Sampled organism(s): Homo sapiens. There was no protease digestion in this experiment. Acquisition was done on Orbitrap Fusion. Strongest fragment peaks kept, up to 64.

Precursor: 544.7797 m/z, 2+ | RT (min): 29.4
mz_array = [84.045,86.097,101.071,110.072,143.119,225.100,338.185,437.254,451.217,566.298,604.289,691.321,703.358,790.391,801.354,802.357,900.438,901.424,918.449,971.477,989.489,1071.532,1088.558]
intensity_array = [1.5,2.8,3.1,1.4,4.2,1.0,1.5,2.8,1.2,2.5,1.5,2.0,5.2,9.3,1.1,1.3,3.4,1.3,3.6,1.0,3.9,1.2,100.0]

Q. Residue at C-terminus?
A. Valine [V].

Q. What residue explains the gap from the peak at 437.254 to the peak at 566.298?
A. It works out to 129.044, which fits glutamate (E) (residue mass 129.043).

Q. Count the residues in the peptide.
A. 9 residues in total.

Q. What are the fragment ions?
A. 84.05 (E-H2O immonium) | 86.10 (L/I immonium) | 101.07 (Q immonium) | 110.07 (H immonium) | 143.12 (a2) | 437.25 (y3) | 451.22 (y7-NH3^2) | 566.30 (y4) | 703.36 (y5) | 790.39 (y6) | 900.44 (y7-H2O) | 901.42 (y7-NH3) | 918.45 (y7) | 971.48 (b8) | 1088.56 (precursor)

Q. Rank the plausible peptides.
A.
* GLQSHEYRV (0.99)